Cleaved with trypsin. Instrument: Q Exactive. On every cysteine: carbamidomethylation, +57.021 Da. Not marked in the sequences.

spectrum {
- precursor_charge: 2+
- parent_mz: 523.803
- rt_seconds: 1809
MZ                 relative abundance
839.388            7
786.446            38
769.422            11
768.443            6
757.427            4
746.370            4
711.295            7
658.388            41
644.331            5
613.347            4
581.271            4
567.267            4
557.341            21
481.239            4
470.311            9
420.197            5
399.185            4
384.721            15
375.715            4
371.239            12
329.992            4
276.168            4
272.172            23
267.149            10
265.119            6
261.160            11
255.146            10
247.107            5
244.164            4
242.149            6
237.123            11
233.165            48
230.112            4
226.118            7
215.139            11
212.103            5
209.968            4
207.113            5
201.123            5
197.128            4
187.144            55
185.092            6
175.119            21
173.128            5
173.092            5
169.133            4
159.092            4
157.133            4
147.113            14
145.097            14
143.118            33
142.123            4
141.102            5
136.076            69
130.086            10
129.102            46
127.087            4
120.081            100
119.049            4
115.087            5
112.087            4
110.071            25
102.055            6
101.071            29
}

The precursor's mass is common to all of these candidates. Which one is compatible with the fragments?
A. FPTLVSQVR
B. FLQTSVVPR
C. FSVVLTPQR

The answer is B, FLQTSVVPR.

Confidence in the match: 0.99
Peak assignments: immonium Q (101.071); immonium R-17 (112.087); immonium F (120.081); internal-VP-28 (169.133); y1 (175.119); internal-VP (197.128); internal-QT-18 (212.103); internal-QT (230.112); a2 (233.165); internal-LQ (242.149); y2-17 (255.146); b2 (261.160); y2 (272.172); y3 (371.239); y7-18(2+) (384.721); y4 (470.311); y5 (557.341); y6 (658.388); b7-18 (757.427); y7-18 (768.443); y7-17 (769.422); y7 (786.446)